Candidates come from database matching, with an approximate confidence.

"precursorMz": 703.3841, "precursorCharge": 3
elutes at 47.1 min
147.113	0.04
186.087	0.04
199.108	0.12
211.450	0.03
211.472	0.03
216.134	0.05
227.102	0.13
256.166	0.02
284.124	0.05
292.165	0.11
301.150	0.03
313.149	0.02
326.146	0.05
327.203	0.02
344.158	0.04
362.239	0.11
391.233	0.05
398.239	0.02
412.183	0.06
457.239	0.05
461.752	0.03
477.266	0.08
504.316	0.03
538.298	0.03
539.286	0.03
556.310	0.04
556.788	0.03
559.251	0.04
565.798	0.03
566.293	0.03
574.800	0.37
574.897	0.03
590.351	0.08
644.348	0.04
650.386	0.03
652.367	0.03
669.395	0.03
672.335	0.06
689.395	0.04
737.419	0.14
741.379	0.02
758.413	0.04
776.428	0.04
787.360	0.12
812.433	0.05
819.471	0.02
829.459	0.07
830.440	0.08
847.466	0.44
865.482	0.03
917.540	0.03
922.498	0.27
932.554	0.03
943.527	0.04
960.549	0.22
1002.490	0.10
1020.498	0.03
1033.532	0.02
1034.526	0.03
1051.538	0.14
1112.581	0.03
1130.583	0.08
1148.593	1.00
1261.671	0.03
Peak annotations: 147.113: y1 +K, 362.239: y3 +SK, 477.266: y4 +D, 590.351: y5 +I, 737.419: y6 +F, 865.482: y7 +Q, 922.498: y8 +G, 461.752: y8^2, 1051.538: y9 +E, 1148.593: y10 +P, 574.800: y10^2, 1261.671: y11 +I, 292.165: b2 +YK, 391.233: b3 +V, 504.316: b4 +L, 689.395: b6 +NA, 776.428: b7 +S, 847.466: b8 +A, 960.549: b9 +I, 1033.532: y9-18, 1130.583: y10-18, 565.798: y10-18^2, 566.293: y10-17^2, 758.413: b7-18, 829.459: b8-18, 830.440: b8-17, 943.527: b9-17, 819.471: a8, 932.554: a9, 186.087: int. NA, 199.108: int. PE-28, 216.134: int. SK, 227.102: int. PE, 284.124: int. PEG, 327.203: int. VLN, 344.158: int. NASA, 398.239: int. VLNA, 412.183: int. PEGQ, 559.251: int. PEGQF, 672.335: int. PEGQFI
Peptide: YKVLNASAIPEGQFIDSKK
ID confidence: almost certain
Modified residues: none
Precursor mass error: -0.4 ppm
Intensity explained: 82%
Backbone bonds with an ion: 15 of 18
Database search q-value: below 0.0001

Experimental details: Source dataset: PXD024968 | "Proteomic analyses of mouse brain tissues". Sample species: Mus musculus. Digestion: trypsin. How were the spectra acquired? On Q Exactive HF, using HCD.